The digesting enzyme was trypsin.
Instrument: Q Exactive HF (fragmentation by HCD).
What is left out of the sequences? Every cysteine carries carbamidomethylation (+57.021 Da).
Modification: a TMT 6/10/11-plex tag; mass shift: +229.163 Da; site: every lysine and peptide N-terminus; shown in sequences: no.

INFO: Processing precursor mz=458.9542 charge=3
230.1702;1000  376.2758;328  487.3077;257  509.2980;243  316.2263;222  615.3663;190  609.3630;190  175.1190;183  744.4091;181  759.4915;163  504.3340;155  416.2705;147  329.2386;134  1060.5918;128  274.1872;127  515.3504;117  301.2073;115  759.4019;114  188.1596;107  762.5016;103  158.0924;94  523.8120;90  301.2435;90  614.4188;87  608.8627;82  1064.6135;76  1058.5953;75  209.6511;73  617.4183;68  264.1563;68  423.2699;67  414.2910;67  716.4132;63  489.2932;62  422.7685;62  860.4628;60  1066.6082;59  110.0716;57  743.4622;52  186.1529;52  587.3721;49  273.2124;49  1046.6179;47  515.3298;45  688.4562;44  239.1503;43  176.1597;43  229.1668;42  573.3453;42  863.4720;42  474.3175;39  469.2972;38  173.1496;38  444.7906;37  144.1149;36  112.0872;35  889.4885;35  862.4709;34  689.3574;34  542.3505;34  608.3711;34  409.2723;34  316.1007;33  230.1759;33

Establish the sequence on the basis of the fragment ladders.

Neutral precursor mass: 1373.841 Da, from m/z 458.9542 at charge 3+.

b series (read from the N-terminus; start 1.007, a proton):
b1 329.2386: +328.2313 = V with the terminal +229.16
b2 416.2705: +87.0319 = S
b3 487.3077: +71.0372 = A
b4 615.3663: +128.0586 = Q
b5 744.4091: +129.0428 = E
Taking water and the last b ion from MH+ leaves 612.43 = an unassigned stretch

From these steps alone: VSAQE[gap 612.43].

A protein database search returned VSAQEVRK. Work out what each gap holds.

VRK[+229.1629] weighs 612.427, for the gap of 612.43.
Its calculated mass is 1373.840 Da, and the precursor gives 1373.841.

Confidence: 0.98
Assigned peaks: whole tag at 230.1702, y1 at 376.2758, b3 at 487.3077, y3^2 at 316.2263, b4 at 615.3663, b5 at 744.4091, b2 at 416.2705, b1 at 329.2386, y2-17 at 515.3504, y7^2 at 523.8120, a1 at 301.2435, y3-17 at 614.4188, a5 at 716.4132, y4-17 at 743.4622, a4 at 587.3721, y7 at 1046.6179, b3-18 at 469.2972, immonium R-17 at 112.0872